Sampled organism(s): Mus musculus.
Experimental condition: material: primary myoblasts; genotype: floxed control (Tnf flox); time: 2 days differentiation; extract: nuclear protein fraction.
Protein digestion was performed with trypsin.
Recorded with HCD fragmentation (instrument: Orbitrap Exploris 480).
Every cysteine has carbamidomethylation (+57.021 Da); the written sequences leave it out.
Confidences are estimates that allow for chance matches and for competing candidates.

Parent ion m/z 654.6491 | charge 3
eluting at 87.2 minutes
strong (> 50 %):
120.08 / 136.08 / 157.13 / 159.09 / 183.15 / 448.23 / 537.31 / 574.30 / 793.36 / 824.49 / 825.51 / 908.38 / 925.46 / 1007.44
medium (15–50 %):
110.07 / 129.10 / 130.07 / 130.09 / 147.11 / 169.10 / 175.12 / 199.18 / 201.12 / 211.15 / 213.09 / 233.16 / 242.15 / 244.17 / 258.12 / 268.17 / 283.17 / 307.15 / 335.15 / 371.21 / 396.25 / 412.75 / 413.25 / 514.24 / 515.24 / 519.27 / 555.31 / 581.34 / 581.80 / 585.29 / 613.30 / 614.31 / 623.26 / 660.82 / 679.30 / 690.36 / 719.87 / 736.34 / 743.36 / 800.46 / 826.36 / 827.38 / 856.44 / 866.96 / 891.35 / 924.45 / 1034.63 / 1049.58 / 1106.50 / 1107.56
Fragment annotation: y1 +R (175.12), y2 +C (335.15), y3 +I (448.23), y4 +A (519.27), y5 +C (679.30), y6 +N (793.36), y7 +D (908.38), y8 +V (1007.44), y9 +V (1106.50), b3 +ALW (371.21), b6 +AWD (743.36), b7 +I (856.44), y7-NH3 (891.35), a2 (157.13), imm(W) (159.09)
Match: ALWAWDIVVDNCAICR
Confidence in the match: very strong
Modifications: only the fixed ones
Molecular formula: C87H132N24O24S2
Theoretical neutral mass: 1960.9288 Da
Explained intensity: 27%
Bond coverage: 11 of 15
Specificity: one end was not made by the enzyme
Order not shown by the fragments: A1-W3, A4-D6